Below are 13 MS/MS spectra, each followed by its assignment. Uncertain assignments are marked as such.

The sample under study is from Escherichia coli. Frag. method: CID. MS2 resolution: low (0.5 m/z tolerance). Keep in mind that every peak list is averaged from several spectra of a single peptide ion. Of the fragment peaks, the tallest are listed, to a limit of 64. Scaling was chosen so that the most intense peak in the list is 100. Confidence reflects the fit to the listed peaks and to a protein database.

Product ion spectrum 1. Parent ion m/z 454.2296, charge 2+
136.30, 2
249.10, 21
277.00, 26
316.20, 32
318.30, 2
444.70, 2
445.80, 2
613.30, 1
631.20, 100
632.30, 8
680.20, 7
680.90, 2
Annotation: 631.20 y6; 316.20 y6++; 277.00 b2; 613.30 y6-H2O; 249.10 a2; 632.30 y6 isotope
Likeliest peptide: YLPTDNGK
Reliability: good
Runners-up: nothing close
Taxon: Escherichia coli | Residues the ladder does not order: Y1-L2, P3-K8

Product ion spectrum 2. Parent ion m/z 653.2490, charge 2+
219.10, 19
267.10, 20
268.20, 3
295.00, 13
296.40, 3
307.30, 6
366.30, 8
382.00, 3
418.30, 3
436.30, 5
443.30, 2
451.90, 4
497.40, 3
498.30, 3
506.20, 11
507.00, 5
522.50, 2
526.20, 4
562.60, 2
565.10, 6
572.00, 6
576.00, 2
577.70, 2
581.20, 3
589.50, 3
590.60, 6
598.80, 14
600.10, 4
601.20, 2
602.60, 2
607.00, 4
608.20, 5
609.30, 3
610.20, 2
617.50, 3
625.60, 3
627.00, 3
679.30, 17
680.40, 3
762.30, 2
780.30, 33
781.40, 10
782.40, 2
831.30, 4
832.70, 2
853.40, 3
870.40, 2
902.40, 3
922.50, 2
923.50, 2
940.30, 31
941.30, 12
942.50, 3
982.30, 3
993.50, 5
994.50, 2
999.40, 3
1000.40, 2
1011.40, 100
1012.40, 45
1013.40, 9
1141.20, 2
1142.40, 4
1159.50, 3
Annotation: 307.30 y2; 436.30 y3; 565.10 y4; 679.30 y5; 780.30 y6; 940.30 y7; 1011.40 y8; 506.20 y8++; 295.00 b2; 366.30 b3; 526.20 b4; 870.40 b7; 999.40 b8; 1159.50 b9; 762.30 y6-H2O; 922.50 y7-H2O; 993.50 y8-H2O; 853.40 b7-NH3; 982.30 b8-NH3; 267.10 a2; 680.40 y5 isotope; 781.40 y6 isotope; 941.30 y7 isotope; 1000.40 b8 isotope; 1012.40 y8 isotope
Likeliest peptide: YMAC[+57.0215]TNEEC[+57.0215]K
Reliability: firm
Runners-up: nothing close
Taxon: Escherichia coli | Residues the ladder does not order: Y1-M2

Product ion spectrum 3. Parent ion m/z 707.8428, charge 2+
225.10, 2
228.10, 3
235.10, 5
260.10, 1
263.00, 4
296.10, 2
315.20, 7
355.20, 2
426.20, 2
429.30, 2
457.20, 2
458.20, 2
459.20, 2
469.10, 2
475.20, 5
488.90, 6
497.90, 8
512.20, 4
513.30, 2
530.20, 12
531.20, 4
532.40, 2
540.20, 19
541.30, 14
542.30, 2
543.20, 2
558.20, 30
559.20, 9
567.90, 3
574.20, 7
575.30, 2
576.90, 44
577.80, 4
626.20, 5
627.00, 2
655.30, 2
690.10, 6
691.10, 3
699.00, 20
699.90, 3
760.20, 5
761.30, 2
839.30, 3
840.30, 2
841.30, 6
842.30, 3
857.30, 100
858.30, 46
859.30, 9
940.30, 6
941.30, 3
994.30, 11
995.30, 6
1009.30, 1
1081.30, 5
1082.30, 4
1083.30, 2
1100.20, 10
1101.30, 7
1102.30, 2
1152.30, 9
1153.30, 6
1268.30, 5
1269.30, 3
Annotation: 315.20 y3; 475.20 y4; 574.20 y5; 760.20 y7; 857.30 y8; 994.30 y9; 1081.30 y10; 1152.30 y11; 576.90 y11++; 263.00 b2; 558.20 b5; 841.30 b8; 940.30 b9; 1100.20 b10; 1268.30 b12; 839.30 y8-H2O; 540.20 b5-H2O; 235.10 a2; 530.20 a5; 699.00 precursor-H2O++; 559.20 b5 isotope; 575.30 y5 isotope; 761.30 y7 isotope; 842.30 b8 isotope; 858.30 y8 isotope; 941.30 b9 isotope; 995.30 y9 isotope; 1101.30 b10 isotope; 1153.30 y11 isotope; 1269.30 b12 isotope
Likeliest peptide: YVASHPGEVC[+57.0215]PAK
Reliability: firm
Runners-up: nothing close
Taxon: Escherichia coli | Residues the ladder does not order: Y1-V2, G7-E8, P11-A12

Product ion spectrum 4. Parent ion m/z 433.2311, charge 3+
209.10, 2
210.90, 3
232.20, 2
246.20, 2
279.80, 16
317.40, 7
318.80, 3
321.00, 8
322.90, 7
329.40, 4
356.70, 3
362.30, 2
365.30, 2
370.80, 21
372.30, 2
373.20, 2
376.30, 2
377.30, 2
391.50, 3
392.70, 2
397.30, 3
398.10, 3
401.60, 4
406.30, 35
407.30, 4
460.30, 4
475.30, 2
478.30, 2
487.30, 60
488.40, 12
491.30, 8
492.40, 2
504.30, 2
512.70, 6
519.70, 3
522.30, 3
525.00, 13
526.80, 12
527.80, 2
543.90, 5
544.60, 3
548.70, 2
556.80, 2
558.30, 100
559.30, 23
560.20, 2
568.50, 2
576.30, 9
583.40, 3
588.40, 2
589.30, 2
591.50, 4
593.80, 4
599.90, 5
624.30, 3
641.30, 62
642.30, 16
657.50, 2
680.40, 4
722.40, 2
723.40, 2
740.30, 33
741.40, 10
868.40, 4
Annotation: 246.20 y2; 487.30 y5; 558.30 y6; 279.80 y6++; 478.30 b4; 641.30 b5; 740.30 b6; 370.80 b6++; 406.30 b7++; 868.40 b8; 491.30 b9++; 526.80 b10++; 576.30 b11++; 488.40 y5 isotope; 559.30 y6 isotope; 642.30 b5 isotope; 741.40 b6 isotope
Likeliest peptide: YQGEYVAGLAVK
Reliability: firm
Runners-up: nothing close
Taxon: Escherichia coli | Residues the ladder does not order: Y1-E4

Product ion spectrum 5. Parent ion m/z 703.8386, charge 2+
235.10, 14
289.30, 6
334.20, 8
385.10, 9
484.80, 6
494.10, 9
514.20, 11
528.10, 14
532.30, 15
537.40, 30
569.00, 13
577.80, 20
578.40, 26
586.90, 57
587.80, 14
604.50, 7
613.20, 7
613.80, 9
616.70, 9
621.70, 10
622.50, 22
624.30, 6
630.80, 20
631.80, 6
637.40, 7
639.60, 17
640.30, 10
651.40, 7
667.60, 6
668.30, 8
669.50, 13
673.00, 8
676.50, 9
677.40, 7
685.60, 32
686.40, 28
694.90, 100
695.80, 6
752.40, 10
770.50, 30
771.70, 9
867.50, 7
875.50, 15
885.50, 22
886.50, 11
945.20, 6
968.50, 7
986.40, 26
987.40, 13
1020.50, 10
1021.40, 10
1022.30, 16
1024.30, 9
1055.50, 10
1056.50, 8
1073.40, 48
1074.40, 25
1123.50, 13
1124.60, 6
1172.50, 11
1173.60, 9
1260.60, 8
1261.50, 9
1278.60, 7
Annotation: 385.10 y3; 532.30 y4; 669.50 y5; 770.50 y6; 885.50 y7; 986.40 y8; 1073.40 y9; 537.40 y9++; 1172.50 y10; 586.90 y10++; 622.50 y11++; 235.10 b2; 334.20 b3; 637.40 b6; 875.50 b8; 1022.30 b9; 1123.50 b10; 1260.60 b11; 630.80 b11++; 514.20 y4-H2O; 651.40 y5-H2O; 752.40 y6-H2O; 867.50 y7-H2O; 968.50 y8-H2O; 484.80 y8-H2O++; 1055.50 y9-H2O; 494.10 y8++ or a5; 694.90 precursor-H2O++; 886.50 y7 isotope; 987.40 y8 isotope; 1056.50 y9-H2O isotope; 1074.40 y9 isotope; 1124.60 b10 isotope; 1173.60 y10 isotope
Likeliest peptide: YAVSTDTHFTHK
Reliability: firm
Runners-up: nothing close
Taxon: Escherichia coli | Residues the ladder does not order: none

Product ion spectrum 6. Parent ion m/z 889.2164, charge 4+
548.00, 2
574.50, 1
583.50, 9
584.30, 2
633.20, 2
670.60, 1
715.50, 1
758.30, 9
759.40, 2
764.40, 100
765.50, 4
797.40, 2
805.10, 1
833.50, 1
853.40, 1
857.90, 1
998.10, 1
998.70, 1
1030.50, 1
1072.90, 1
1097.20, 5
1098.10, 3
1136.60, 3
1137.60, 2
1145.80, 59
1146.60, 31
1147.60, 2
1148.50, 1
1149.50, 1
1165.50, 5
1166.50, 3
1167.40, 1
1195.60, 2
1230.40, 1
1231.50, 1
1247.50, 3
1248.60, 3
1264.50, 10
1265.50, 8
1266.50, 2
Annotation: 1097.20 y21++; 1145.80 y22++; 764.40 y22+++; 1165.50 b10; 583.50 b10++; 1264.50 b11; 758.30 y22-H2O+++; 1247.50 b11-NH3; 1166.50 b10 isotope; 1248.60 b11-NH3 isotope; 1265.50 b11 isotope
Likeliest peptide: YGIYNQNLQAVPPTGSISYINHATSSIHPIVAK
Reliability: tentative
Runners-up: nothing close

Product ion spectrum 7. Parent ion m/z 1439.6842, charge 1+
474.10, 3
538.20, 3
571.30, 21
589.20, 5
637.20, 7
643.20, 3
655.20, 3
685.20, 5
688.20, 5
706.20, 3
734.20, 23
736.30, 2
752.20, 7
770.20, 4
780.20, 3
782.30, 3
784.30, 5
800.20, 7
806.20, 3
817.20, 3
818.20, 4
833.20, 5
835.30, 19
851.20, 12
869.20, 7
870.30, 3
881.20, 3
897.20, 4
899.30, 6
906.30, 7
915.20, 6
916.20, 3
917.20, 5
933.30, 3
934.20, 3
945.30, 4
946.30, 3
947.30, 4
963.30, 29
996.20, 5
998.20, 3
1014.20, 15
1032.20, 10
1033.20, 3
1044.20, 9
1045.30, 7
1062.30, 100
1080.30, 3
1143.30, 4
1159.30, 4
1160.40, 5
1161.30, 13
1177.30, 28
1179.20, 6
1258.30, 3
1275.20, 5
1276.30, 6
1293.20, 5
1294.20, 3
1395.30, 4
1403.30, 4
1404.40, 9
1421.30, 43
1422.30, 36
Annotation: 571.30 y4; 734.20 y5; 835.30 y6; 963.30 y8; 1062.30 y9; 1177.30 y10; 1032.20 b9; 1044.20 y9-H2O; 851.20 b8-H2O; 1014.20 b9-H2O; 1161.30 b10-H2O; 1421.30 precursor-H2O; 1033.20 b9 isotope; 1045.30 y9-H2O isotope
Likeliest peptide: YVDVGATYYFNK
Reliability: firm
Runners-up: nothing close
Residues the ladder does not order: Y1-V2, G5-A6, F10-K12

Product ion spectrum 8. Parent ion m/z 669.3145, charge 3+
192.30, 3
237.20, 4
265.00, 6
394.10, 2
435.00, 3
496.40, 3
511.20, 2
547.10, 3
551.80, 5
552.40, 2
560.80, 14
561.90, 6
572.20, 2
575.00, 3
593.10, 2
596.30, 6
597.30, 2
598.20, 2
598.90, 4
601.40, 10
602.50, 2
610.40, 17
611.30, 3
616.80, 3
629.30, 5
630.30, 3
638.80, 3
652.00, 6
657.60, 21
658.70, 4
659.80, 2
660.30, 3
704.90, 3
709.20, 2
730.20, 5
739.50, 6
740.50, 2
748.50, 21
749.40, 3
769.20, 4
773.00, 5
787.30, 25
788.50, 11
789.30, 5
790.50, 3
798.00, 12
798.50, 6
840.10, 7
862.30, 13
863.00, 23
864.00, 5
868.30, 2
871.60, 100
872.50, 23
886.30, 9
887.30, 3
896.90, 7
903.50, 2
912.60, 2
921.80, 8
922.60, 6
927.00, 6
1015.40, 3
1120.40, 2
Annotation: 629.30 y5; 730.20 y6; 787.30 y7; 886.30 y8; 1015.40 y9; 704.90 y12++; 748.50 y13++; 798.00 y14++; 871.60 y15++; 265.00 b2; 511.20 b4; 598.20 b5; 1120.40 b9; 560.80 b9++; 610.40 b10++; 638.80 b11++; 862.30 y15-H2O++; 601.40 b10-H2O++; 887.30 y8 isotope
Likeliest peptide: YTFVSHQQEVGTGYFDK
Reliability: firm
Runners-up: nothing close
Taxon: Escherichia coli | Residues the ladder does not order: Y1-T2, H6-Q8, G13-K17

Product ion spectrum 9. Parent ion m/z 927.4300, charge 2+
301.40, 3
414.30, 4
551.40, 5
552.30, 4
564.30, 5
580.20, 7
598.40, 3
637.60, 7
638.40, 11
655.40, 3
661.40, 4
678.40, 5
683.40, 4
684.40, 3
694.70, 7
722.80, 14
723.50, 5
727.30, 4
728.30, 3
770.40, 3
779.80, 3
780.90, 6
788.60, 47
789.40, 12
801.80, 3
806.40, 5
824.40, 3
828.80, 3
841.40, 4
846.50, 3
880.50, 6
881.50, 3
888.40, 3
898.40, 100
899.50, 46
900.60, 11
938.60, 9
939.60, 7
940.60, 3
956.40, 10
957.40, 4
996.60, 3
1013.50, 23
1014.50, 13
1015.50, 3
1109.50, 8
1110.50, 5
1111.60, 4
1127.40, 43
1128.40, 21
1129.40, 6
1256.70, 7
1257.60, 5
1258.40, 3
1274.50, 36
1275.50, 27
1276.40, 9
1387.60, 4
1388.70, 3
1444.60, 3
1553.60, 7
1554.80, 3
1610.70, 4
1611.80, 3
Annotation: 414.30 y4; 551.40 y5; 638.40 y6; 898.40 y8; 1013.50 y9; 1127.40 y10; 564.30 y10++; 1274.50 y11; 1387.60 y12; 1444.60 y13; 722.80 y13++; 788.60 y14++; 580.20 b5; 727.30 b6; 841.40 b7; 956.40 b8; 1553.60 b13; 1610.70 b14; 880.50 y8-H2O; 1109.50 y10-H2O; 1256.70 y11-H2O; 824.40 b7-NH3; 899.50 y8 isotope; 957.40 b8 isotope; 1014.50 y9 isotope; 1128.40 y10 isotope; 1275.50 y11 isotope; 1388.70 y12 isotope; 1611.80 b14 isotope
Likeliest peptide: YDMGLFNDPYSHLGPK
Reliability: firm
Runners-up: nothing close
Taxon: Escherichia coli | Residues the ladder does not order: Y1-D2, P9-Y10, P15-K16

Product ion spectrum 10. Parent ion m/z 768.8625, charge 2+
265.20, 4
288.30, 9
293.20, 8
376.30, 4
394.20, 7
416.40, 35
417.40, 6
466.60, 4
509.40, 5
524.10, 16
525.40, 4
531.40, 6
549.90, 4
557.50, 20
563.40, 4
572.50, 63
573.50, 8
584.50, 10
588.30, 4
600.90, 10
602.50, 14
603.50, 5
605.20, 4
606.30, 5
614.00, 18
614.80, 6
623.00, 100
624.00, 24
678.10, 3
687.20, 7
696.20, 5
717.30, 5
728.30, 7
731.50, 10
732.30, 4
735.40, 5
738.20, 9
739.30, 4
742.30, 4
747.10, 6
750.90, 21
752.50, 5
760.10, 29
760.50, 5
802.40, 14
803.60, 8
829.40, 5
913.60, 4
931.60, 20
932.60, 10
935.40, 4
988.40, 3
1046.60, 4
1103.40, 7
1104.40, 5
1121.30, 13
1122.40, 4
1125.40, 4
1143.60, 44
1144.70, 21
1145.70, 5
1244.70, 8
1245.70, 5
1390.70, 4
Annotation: 416.40 y3; 531.40 y4; 602.50 y5; 731.50 y6; 802.40 y7; 931.60 y8; 1046.60 y9; 524.10 y9++; 1143.60 y10; 572.50 y10++; 1244.70 y11; 623.00 y11++; 293.20 b2; 394.20 b3; 606.30 b5; 735.40 b6; 935.40 b8; 1390.70 b12; 584.50 y5-H2O; 913.60 y8-H2O; 614.00 y11-H2O++; 376.30 b3-H2O; 588.30 b5-H2O; 717.30 b6-H2O; 988.40 b9-H2O; 1103.40 b10-H2O; 265.20 a2; 760.10 precursor-H2O++; 417.40 y3 isotope; 603.50 y5 isotope; 803.60 y7 isotope; 932.60 y8 isotope; 1104.40 b10-H2O isotope; 1144.70 y10 isotope; 1245.70 y11 isotope
Likeliest peptide: YETPDEAEADIRK
Reliability: firm
Runners-up: nothing close
Taxon: Escherichia coli | Residues the ladder does not order: Y1-E2, I11-R12

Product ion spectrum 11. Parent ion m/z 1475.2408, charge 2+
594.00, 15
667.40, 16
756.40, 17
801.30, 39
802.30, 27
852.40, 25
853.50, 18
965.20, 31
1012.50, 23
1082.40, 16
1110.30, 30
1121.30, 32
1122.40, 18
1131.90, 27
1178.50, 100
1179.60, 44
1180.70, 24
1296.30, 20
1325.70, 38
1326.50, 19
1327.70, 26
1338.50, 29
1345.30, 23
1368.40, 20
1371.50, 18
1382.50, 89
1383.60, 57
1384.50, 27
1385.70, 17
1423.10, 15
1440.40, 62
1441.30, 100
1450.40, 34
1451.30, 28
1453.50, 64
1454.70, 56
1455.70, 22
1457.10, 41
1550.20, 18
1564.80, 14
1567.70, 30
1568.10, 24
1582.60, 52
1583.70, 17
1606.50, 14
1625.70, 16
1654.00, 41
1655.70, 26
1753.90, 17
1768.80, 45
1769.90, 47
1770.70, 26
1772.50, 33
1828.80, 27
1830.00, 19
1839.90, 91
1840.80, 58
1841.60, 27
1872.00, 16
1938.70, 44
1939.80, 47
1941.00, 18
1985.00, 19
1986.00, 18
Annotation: 667.40 y5; 852.40 y7; 965.20 y8; 1121.30 y10; 1178.50 y11; 1325.70 y12; 1382.50 y13; 1453.50 y14; 1582.60 y15; 1654.00 y16; 1768.80 y17; 1839.90 y18; 1938.70 y19; 1131.90 y22++; 801.30 b6; 1110.30 b9; 1296.30 b11; 1567.70 b14; 1828.80 b17; 1985.00 b19; 1606.50 b15-H2O; 1082.40 a9; 1122.40 y10 isotope; 1179.60 y11 isotope; 1326.50 y12 isotope; 1383.60 y13 isotope; 1454.70 y14 isotope; 1583.70 y15 isotope; 1769.90 y17 isotope; 1830.00 b17 isotope; 1840.80 y18 isotope; 1939.80 y19 isotope; 1986.00 b19 isotope
Likeliest peptide: YVDYFLPIVADAEAGFGGVLNAFELMK
Reliability: firm
Runners-up: nothing close
Taxon: Escherichia coli | Residues the ladder does not order: Y1-F5, P7-I8, G18-V19, N21-A22, F23-K27

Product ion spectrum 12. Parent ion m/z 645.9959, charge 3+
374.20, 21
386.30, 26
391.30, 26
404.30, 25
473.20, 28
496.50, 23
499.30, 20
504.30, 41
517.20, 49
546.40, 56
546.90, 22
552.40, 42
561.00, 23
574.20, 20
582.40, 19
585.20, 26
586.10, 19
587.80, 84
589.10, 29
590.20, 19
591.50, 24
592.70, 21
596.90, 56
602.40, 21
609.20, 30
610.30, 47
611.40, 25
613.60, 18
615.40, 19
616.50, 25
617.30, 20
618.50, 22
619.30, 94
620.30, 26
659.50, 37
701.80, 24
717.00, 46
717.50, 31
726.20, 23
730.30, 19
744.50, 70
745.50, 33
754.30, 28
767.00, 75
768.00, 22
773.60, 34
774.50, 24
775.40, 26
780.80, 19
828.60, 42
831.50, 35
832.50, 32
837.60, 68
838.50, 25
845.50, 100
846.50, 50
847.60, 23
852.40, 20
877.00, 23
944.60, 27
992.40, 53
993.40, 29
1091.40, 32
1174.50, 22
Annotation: 404.30 y3; 517.20 y4; 744.50 y6; 845.50 y7; 944.60 y8; 473.20 y8++; 659.50 y11++; 717.00 y12++; 773.60 y13++; 837.60 y14++; 391.30 b3; 504.30 b4; 619.30 b5; 992.40 b8; 596.90 b10++; 767.00 b13++; 831.50 b14++; 499.30 y4-H2O; 374.20 b3-NH3; 1174.50 b10-H2O; 587.80 b10-H2O++; 546.40 y9++ or b9++; 1091.40 b9 or y9; 620.30 b5 isotope; 745.50 y6 isotope; 846.50 y7 isotope; 993.40 b8 isotope
Likeliest peptide: YVQIDPEM[+15.9949]VTVQLEQK
Reliability: firm
Runners-up: nothing close
Taxon: Escherichia coli | Residues the ladder does not order: Y1-V2, P6-M8, V11-Q12, Q15-K16

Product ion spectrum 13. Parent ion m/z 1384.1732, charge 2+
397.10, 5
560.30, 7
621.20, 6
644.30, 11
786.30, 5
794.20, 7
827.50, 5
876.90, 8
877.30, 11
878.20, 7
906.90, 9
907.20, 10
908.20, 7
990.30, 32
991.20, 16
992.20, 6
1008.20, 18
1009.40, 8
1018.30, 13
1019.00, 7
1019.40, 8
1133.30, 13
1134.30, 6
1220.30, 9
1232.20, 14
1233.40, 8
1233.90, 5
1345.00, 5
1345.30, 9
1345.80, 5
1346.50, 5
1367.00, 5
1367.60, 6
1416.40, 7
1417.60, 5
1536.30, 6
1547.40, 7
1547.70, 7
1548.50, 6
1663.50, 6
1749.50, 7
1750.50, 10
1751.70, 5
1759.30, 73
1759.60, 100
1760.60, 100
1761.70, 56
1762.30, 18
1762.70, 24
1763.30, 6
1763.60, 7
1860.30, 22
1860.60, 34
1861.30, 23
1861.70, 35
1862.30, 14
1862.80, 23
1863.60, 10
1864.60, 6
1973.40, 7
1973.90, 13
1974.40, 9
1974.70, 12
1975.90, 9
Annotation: 621.20 y5; 1018.30 y9; 1133.30 y10; 1232.20 y11; 1345.30 y12; 1416.40 y13; 1547.70 y14; 1759.60 y16; 1860.60 y17; 1973.90 y18; 560.30 b5; 794.20 b7; 907.20 b8; 1008.20 b9; 1220.30 b11; 1749.50 b16; 990.30 b9-H2O; 908.20 b8 isotope; 991.20 b9-H2O isotope; 1134.30 y10 isotope; 1417.60 y13 isotope; 1548.50 y14 isotope; 1760.60 y16 isotope
Likeliest peptide: YPLADYALTPDMAIVDANLVMDMPK
Reliability: good
Runners-up: nothing close
Taxon: Escherichia coli | Residues the ladder does not order: Y1-D5, Y6-A7, P10-D11, A17-V20, M21-K25